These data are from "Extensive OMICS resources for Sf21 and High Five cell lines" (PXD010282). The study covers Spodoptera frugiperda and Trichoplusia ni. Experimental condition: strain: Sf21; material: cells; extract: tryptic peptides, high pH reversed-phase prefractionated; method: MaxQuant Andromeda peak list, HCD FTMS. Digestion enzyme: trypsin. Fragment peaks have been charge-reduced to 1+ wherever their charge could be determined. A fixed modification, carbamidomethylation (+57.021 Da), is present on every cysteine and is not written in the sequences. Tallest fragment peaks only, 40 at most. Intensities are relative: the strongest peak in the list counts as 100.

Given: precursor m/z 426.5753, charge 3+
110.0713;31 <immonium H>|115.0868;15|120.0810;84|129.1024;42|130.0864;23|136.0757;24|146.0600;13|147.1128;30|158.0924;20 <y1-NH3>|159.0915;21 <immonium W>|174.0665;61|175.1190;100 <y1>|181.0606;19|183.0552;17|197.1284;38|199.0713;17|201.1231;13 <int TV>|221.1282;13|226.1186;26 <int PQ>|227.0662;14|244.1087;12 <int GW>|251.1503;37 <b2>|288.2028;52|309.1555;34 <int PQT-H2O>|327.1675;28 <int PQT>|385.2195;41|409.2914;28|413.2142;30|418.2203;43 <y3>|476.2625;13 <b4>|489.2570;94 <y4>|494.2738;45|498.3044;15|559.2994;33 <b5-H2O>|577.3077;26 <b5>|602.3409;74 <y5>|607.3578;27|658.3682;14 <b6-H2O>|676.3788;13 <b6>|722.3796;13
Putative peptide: LHPQTVIAGWR
Reliability: very high
Molecular formula: C59H92N18O14 | Calculated mass: 1276.7040 Da | Mass error: +0.0 ppm | Matched intensity: 49% | Bond coverage: 7 of 10 | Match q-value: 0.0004 | Protein match: T-complex protein 1 subunit beta (LOC118263692, A0A9R0CWS6) | Species: Spodoptera frugiperda | Measured neutral mass: 1276.704 Da